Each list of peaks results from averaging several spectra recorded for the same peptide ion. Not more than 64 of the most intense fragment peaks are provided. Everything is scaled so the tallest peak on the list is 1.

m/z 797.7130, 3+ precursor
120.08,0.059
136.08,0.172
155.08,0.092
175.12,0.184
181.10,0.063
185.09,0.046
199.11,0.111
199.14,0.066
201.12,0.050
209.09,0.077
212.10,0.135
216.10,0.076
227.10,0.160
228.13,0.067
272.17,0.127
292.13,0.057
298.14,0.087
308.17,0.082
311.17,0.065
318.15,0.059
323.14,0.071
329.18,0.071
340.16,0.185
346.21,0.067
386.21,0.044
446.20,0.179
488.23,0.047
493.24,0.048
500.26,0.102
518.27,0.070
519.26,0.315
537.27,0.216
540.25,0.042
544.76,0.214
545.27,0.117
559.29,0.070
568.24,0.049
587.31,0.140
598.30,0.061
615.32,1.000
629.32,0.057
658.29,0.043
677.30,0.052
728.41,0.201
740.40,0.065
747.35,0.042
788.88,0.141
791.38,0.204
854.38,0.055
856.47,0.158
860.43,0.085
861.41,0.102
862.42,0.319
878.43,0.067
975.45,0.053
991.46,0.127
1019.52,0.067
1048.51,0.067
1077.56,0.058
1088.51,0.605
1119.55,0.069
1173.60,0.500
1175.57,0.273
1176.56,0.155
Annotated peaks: y9 (1088.51); y7 (862.42); y9(2+) (544.76); y6 (791.38); y1 (175.12); immonium Y (136.08); y8 (991.46); y2 (272.17); y9(2+) 13C (545.27); y4 (500.26); internal-PEA (298.14); internal-AGLS (329.18); b9 (975.45); b2 (201.12); y3 (386.21); b6-18 (658.29)
Possible identities:
1. LSM[Oxidation]EQAIADAGLSPEAYQNNPR, 99%
Matched intensity: 30%; From protein: 3-oxoacyl-[acyl-carrier-protein] synthase 1 (fabB, P0A953); Position in protein: 77-98; Species: Escherichia coli; Residues whose order the peaks leave open: L1-S2, M3-D9, A10-S13, Y17-Q18

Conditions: Organism: Escherichia coli. Fragmentation was done with HCD.